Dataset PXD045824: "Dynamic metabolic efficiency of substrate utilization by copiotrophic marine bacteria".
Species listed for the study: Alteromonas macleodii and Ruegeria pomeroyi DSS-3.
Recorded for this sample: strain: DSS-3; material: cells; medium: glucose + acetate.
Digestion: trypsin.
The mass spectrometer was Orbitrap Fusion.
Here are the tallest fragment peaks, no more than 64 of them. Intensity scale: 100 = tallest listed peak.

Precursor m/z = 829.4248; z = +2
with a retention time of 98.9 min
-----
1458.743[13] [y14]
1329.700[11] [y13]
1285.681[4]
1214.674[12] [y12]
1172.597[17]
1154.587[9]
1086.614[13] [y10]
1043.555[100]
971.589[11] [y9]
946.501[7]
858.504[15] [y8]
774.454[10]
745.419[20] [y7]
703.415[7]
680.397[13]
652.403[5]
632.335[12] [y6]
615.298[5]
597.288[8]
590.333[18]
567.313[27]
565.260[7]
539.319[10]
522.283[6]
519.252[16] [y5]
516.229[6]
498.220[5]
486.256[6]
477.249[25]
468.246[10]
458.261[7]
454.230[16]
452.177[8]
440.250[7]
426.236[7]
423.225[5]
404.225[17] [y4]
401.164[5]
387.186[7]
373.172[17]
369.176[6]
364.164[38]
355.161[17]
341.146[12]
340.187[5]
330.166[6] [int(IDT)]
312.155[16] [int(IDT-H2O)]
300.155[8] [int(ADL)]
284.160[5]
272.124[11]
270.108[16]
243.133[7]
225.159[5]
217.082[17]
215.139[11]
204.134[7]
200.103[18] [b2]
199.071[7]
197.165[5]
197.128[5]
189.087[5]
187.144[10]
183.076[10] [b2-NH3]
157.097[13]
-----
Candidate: AQEDGADLLLIDTAGR (99%)
Theoretical neutral mass: 1656.8319 Da | Precursor mass error: +1.9 ppm | Bonds covered: 10 of 15 | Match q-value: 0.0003 | Source protein: Signal recognition particle receptor FtsY (ftsY, Q5LTS4) | Residues: 263-278
Probable co-eluting peptide: GVDTLEPGDALLIC[Carbamidomethyl]GK [z=2] - b2 157.097 | y2 204.134 | b3 272.124 | y3 364.164 | b4 373.172 | y4 477.249 | b5 486.256 | y5 590.333 | b6 615.298 | y6 703.415 | y7 774.454 | y9 946.501 | y10 1043.555 | y11 1172.597 | y12 1285.681